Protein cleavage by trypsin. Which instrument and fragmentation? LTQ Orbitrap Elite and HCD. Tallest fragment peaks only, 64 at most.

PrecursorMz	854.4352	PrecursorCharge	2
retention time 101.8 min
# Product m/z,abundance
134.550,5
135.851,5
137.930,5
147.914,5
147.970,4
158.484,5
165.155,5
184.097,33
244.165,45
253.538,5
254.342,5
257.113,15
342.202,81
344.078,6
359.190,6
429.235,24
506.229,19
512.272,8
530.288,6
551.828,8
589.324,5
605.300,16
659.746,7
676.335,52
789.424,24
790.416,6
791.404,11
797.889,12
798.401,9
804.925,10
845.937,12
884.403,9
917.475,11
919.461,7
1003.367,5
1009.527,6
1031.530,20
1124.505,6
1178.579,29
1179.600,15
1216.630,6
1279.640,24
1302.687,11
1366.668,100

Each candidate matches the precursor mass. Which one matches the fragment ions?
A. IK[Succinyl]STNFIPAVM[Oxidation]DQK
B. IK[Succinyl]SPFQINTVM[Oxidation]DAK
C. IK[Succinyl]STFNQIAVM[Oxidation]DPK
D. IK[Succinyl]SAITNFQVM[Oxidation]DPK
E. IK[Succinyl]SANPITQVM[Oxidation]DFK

Best fit: C
A count of matched b and y ions gives 9 for A, 5 for B, 17 for C, 9 for D and 6 for E.

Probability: 99%
Ion assignments: {"244.17": "y2+", "342.20": "b2+", "359.19": "y3+", "429.24": "b3+", "506.23": "y4+", "512.27": "b4-H2O+", "530.29": "b4+", "605.30": "y5+", "676.34": "y6+", "789.42": "y7+", "791.40": "b6+", "797.89": "y13++", "845.94": "parent-NH3++", "917.48": "y8+", "919.46": "b7+", "1031.53": "y9+", "1178.58": "y10+", "1279.64": "y11+", "1366.67": "y12+"}